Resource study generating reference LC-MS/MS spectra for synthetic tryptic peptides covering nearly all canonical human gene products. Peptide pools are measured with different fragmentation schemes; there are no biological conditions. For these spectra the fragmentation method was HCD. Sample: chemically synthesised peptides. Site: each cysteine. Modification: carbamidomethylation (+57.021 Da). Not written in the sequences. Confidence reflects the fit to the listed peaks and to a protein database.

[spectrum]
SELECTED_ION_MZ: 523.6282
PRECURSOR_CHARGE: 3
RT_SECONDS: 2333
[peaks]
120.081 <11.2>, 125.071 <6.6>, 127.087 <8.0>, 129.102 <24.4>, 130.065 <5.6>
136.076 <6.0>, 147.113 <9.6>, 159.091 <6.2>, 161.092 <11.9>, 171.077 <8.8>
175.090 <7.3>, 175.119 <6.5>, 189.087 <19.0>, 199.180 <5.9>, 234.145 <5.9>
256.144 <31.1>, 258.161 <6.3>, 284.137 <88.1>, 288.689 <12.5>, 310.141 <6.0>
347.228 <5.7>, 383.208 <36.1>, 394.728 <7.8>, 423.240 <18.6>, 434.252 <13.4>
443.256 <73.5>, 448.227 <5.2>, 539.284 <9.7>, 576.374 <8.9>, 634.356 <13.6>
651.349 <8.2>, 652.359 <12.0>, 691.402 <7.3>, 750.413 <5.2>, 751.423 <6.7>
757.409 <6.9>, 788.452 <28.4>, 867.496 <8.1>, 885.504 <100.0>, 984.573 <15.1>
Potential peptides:
  TSLPWVPPDTKLSK (prob. 99%)
Modifications: none; Calculated mass: 1567.8610 Da; Precursor mass error: +1.1 ppm; Matched intensity: 67%; Cleavages seen: 10 of 13; Stretches of unproven order: T1-S2, P4-W5, T10-K11
Fragment matches:
y1 147.113
y2 234.145
y3 347.228
y5 576.374
y5(2+) 288.689
y6 691.402
y7 788.452
y7(2+) 394.728
y8 885.504
y8(2+) 443.256
y9 984.573
y11(2+) 634.356
y11(3+) 423.240
b2 189.087
y1-18 129.102
y8-18 867.496
y8-18(2+) 434.252
b2-18 171.077
a2 161.092
internal PPD 310.141
internal PWV 383.208
internal PPDTK 539.284
immonium W 159.091